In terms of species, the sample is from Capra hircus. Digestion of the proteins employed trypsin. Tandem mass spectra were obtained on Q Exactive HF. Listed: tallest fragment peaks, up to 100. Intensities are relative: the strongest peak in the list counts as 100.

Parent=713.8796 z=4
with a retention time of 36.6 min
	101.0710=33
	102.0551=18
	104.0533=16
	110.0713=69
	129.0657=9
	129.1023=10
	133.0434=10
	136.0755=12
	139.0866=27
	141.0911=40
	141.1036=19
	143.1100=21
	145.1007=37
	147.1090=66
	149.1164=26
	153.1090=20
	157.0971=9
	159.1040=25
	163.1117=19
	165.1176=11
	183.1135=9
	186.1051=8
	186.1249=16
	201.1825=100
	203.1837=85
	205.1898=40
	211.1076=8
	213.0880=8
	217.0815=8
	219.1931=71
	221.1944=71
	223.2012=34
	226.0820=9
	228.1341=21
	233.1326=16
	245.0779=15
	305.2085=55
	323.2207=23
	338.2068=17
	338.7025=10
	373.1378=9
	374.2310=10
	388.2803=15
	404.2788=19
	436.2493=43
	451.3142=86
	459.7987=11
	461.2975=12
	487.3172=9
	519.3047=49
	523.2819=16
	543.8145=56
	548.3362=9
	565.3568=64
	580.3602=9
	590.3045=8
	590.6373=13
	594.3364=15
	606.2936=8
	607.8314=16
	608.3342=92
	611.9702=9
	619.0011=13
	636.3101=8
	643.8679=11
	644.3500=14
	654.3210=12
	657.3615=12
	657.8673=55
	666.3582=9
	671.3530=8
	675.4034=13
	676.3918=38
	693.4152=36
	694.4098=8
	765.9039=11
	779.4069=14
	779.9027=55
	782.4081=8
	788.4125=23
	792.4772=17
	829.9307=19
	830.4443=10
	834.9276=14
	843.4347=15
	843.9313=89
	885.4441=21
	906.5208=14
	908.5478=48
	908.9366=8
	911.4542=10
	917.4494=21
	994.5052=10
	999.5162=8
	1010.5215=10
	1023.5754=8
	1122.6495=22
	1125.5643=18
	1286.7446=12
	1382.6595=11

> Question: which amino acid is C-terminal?
Lysine, K.

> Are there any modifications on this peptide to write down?
Yes, it has an iTRAQ 8-plex tag on the N-terminus, an iTRAQ 8-plex tag on K4, oxidation on M10 and an iTRAQ 8-plex tag on K16.

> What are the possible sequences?
1) (+304.21)-MSMK(+304.21)EVDEQM(+15.99)LNVQNK(+304.21) (99%)

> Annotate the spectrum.
608.3342 [b5++]; 843.9313 [b9++]; 451.3142 [y1]; 565.3568 [y2]; 543.8145 [b4++]; 657.8673 [b6++]; 305.2085 [cleaved tag]; 779.9027 [b8++]; 436.2493 [b1]; 676.3918 [y3-NH3]; 693.4152 [y3]; 101.0710 [immonium Q]; 917.4494 [b10++]; 102.0551 [immonium E]; 792.4772 [y4]; 523.2819 [b2]; 104.0533 [immonium M]; 906.5208 [y5]; 834.9276 [b9-H2O++]; 675.4034 [y3-H2O]; 654.3210 [b3]; 548.3362 [y2-NH3]; 636.3101 [b3-H2O]; 908.9366 [b10-NH3++]

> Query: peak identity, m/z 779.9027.
The peak at m/z 779.9027 is b8++: the first 8 residues (MSMKEVDE), charge 2+.

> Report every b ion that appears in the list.
b1, b2, b3, b4, b5, b6, b8, b9 and b10.

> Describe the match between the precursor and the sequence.
Taking 713.8825 as the calculated m/z, the error equals -4.1 ppm.

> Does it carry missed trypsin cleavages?
1, after K4.